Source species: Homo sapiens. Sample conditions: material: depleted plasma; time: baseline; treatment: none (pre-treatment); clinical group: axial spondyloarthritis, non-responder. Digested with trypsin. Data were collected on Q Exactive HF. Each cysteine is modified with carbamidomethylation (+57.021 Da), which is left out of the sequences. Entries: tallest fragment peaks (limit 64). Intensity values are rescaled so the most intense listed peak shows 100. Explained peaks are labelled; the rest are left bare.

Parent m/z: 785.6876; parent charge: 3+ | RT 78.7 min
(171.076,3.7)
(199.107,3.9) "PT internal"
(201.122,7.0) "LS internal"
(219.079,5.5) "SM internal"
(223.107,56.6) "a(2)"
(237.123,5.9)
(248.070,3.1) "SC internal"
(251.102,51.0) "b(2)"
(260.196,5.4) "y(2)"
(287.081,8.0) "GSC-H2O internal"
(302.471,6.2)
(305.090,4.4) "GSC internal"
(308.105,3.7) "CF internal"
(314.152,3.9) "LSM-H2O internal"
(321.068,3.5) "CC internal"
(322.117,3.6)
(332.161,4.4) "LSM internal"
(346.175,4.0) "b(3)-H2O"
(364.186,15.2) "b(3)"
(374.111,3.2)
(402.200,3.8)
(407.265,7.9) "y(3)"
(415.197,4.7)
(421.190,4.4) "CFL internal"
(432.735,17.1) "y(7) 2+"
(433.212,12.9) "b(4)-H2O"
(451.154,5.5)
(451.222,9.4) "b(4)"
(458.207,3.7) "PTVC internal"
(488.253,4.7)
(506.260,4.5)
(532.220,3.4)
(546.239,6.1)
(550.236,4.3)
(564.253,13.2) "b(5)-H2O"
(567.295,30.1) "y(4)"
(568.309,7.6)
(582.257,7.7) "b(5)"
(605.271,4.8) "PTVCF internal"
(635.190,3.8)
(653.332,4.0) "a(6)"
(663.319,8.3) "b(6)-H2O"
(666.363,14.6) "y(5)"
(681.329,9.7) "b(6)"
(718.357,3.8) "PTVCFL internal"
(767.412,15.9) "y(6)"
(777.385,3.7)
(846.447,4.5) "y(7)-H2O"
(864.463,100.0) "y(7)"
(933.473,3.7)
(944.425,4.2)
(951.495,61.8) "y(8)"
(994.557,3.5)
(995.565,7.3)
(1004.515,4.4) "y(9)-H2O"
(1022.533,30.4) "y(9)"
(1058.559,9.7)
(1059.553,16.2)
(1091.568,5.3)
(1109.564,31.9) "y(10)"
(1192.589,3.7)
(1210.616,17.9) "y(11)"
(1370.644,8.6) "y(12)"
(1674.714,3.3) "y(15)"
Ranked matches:
* SYLSMVGSCCTSASPTVCFLK, 99%
Precursor mass error: -0.2 ppm | Share of listed intensity explained: 83% | Protein match: Vitamin D-binding protein (GC, P02774) | Species: Homo sapiens | Order not fixed by the main ion series: S1-Y2, G7-C9, L20-K21